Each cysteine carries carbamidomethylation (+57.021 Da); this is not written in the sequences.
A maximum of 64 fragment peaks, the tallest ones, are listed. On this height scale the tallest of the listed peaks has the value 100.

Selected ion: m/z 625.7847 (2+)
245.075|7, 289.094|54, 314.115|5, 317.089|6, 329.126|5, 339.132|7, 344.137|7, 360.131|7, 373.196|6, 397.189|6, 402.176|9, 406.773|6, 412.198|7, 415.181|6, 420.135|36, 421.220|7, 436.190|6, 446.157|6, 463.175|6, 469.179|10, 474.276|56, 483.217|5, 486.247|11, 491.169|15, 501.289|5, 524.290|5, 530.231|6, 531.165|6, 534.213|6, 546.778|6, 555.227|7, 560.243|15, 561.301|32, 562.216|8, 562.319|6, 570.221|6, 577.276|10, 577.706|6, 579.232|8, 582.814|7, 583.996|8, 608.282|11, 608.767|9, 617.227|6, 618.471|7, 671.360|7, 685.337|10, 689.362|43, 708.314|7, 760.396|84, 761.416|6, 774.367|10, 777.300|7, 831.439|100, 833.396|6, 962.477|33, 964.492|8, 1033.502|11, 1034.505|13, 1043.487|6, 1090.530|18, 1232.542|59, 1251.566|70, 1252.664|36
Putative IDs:
#1 CGAMAAQSPVMK	99%
Modified residues: only the fixed ones | Monoisotopic mass: 1249.5617 Da | Intensity explained: 52% | Bond coverage: 8 of 11 | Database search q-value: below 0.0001 | Protein match: Phosphoribosylformylglycinamidine synthase subunit PurQ (purQ, Q9A5F3) | Position in protein: 60-71 | Observed mass: 1249.555 Da | Order not fixed by the main ion series: P9-K12
Peak identities: y4 (474.276) | y5 (561.301) | y6 (689.362) | y7 (760.396) | y8 (831.439) | y9 (962.477) | y10 (1033.502) | y11 (1090.530) | b3 (289.094) | b4 (420.135) | b5 (491.169) | b6 (562.216) | b8 (777.300) | y6-H2O (671.360) | a5 (463.175) | a6 (534.213) | y10 13C (1034.505)

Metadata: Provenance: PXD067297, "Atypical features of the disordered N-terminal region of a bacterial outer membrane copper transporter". Sample source (organism): Caulobacter vibrioides NA1000. The sample: strain: NA1000; medium: PYE. Peptides were generated by digestion with trypsin. Instrument = timsTOF Pro.